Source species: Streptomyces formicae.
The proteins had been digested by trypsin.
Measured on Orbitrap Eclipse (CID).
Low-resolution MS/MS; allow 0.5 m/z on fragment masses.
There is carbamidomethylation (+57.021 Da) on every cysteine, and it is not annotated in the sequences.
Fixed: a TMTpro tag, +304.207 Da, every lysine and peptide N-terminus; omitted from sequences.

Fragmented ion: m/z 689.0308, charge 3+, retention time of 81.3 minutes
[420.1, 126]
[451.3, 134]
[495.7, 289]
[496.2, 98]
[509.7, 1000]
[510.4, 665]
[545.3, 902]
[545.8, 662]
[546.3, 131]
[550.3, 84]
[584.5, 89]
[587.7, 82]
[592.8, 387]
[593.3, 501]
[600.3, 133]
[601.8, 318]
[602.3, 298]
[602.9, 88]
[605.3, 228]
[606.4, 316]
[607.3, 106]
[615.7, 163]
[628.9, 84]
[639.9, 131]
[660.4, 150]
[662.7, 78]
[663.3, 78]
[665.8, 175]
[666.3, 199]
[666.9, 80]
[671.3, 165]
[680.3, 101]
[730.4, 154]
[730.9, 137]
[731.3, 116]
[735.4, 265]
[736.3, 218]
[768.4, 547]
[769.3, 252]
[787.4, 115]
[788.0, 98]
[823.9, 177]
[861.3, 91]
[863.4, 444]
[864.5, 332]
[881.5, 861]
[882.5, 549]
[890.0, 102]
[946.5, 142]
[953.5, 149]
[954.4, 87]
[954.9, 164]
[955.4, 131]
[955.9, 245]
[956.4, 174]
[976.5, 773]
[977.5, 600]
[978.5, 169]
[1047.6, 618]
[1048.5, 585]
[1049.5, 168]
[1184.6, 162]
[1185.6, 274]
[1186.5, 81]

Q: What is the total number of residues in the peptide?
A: Number of residues: 15.

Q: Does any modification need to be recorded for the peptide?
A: Modifications to report: none.

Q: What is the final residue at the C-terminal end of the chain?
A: R = arginine.

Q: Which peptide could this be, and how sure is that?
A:
1. DGQYLHALQENFGIR | high

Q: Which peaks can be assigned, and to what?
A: 606.4 (y5) | 735.4 (y6) | 863.4 (y7) | 976.5 (y8) | 1047.6 (y9) | 1184.6 (y10) | 592.8 (y10²⁺) | 605.3 (b3) | 768.4 (b4) | 881.5 (b5) | 509.7 (b6²⁺) | 545.3 (b7²⁺) | 601.8 (b8²⁺) | 666.3 (b9²⁺) | 730.4 (b10²⁺) | 787.4 (b11²⁺) | 946.5 (b14²⁺) | 607.3 (y5 iso1) | 769.3 (b4 iso1) | 882.5 (b5 iso1) | 977.5 (y8 iso1)